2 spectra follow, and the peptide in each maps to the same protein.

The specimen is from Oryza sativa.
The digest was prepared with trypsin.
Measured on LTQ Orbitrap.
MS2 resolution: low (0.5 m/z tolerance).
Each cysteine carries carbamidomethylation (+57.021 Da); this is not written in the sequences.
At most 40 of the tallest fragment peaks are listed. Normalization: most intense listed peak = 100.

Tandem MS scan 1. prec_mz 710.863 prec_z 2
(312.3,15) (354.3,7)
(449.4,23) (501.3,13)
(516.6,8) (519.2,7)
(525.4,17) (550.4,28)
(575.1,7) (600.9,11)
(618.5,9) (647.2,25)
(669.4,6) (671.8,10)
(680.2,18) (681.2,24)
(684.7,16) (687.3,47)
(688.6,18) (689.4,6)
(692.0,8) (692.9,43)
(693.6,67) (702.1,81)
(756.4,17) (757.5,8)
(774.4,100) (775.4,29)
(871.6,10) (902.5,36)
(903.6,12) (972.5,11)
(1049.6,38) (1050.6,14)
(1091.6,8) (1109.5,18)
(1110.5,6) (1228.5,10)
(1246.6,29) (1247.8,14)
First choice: GAGSVFKSHTHHR (confident, 99%)
Peak assignments:
y2: 312.3
b5-H2O: 354.3
y3: 449.4
b6-H2O: 501.3
b6: 519.2
y8++: 525.4
y4: 550.4
y9++: 575.1
y10++: 618.5
b7 or y11++: 647.2
y5-H2O: 669.4
y5: 687.3
precursor-H2O++: 702.1
y6-H2O: 756.4
y6-H2O isotope: 757.5
y6: 774.4
y6 isotope: 775.4
b9: 871.6
y7: 902.5
y7 isotope: 903.6
b10: 972.5
y8: 1049.6
y8 isotope: 1050.6
b11-H2O: 1091.6
b11: 1109.5
b11 isotope: 1110.5
b12-H2O: 1228.5
b12: 1246.6
b12 isotope: 1247.8

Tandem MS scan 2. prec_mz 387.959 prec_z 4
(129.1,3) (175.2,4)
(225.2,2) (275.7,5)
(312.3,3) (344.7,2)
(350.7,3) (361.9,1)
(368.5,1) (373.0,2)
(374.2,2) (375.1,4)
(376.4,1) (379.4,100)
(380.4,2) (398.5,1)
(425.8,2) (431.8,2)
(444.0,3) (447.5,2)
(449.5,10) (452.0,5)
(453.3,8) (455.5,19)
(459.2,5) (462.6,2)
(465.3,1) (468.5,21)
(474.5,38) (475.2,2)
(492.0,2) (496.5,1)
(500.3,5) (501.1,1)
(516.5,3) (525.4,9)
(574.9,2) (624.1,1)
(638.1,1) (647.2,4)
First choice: KGAGSVFKSHTHHR (confident, 99%)
Peak assignments:
b3++: 129.1
y1: 175.2
y3++: 225.2
y4++: 275.7
y2: 312.3
b8-H2O++: 379.4
y3 or y12-H2O+++: 449.5
y7++: 452.0
b13-H2O+++ or b13-NH3+++: 453.3
y12+++: 455.5
y13-H2O+++: 468.5
y13+++: 474.5
y8++: 525.4
y9++: 574.9

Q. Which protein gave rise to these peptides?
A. Os12g0567700 protein (Os12g0567700, A3CIJ6).

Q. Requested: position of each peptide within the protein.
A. KGAGSVFKSHTHHR (10-23), GAGSVFKSHTHHR (11-23).

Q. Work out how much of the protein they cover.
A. 14 of the 261 residues, or 5%.